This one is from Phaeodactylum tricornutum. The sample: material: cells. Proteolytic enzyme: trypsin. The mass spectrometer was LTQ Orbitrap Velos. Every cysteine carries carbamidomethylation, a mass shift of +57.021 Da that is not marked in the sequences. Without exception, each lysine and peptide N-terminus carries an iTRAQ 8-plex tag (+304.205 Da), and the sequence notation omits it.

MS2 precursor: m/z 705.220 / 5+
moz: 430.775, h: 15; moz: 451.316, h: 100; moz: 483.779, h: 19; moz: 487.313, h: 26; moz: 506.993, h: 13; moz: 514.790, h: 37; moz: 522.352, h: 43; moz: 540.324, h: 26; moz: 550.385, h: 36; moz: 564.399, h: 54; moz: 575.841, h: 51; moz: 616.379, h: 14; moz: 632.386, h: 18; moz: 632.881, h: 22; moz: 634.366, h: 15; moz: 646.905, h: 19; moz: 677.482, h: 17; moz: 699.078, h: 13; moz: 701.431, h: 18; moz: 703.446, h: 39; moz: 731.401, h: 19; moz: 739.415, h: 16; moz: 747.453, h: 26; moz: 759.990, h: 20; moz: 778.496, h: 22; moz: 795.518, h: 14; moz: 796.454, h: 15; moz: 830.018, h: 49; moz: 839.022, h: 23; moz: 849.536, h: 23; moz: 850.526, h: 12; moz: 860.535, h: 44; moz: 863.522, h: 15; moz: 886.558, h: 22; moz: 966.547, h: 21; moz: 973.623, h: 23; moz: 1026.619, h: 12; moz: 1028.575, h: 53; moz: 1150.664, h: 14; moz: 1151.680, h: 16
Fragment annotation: 451.316 (y1); 564.399 (y2); 677.482 (y3); 1026.619 (y6); 634.366 (b3); 747.453 (b4); 860.535 (b5); 973.623 (b6); 487.313 (b2-H2O)
Interpretation: LSELLLLDVTPLSLGLETAGGVM[Oxidation]TTLIK
Reliability: highly likely, 90%
Calculated mass: 3521.0503 Da
Share of listed intensity explained: 30%
Cleavages seen: 8 of 27
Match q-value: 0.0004
From protein: Protein heat shock protein Hsp70 (HSP70A, B7FQ84)
Species: Phaeodactylum tricornutum
Observed mass: 3521.064 Da
Order not fixed by the main ion series: L1-E3, L7-V22, M23-T25